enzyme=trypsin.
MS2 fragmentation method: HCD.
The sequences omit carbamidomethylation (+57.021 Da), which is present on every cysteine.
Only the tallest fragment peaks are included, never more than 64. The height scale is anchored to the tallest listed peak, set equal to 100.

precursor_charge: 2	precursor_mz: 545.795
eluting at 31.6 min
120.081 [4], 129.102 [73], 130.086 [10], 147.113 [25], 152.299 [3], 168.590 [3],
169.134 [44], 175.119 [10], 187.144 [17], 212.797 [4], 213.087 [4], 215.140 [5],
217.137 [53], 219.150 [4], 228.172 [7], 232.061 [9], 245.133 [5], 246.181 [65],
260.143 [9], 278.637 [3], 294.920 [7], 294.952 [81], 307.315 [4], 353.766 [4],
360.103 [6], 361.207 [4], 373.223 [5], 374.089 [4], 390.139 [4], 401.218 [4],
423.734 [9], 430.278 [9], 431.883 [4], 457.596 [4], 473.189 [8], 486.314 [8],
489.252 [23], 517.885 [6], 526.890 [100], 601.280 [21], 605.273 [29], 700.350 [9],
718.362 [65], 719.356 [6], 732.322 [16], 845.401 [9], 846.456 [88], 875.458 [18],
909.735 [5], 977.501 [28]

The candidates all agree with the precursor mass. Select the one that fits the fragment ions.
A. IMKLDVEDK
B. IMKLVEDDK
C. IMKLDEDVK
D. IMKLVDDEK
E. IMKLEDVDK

The answer is C. Matched fragment ions of the b and y series: 10 for A, 10 for B, 13 for C, 10 for D and 11 for E.

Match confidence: high
Fragment assignments: 147.11 y1 +K, 246.18 y2 +V, 361.21 y3 +D, 605.27 y5 +DE, 718.36 y6 +L, 846.46 y7 +K, 423.73 y7++, 977.50 y8 +M, 489.25 y8++, 245.13 b2 +IM, 373.22 b3 +K, 486.31 b4 +L, 845.40 b7 +DED, 129.10 y1-H2O, 130.09 y1-NH3, 228.17 y2-H2O, 700.35 y6-H2O, 217.14 a2, 260.14 internal MK, 360.10 internal DED, 473.19 internal LDED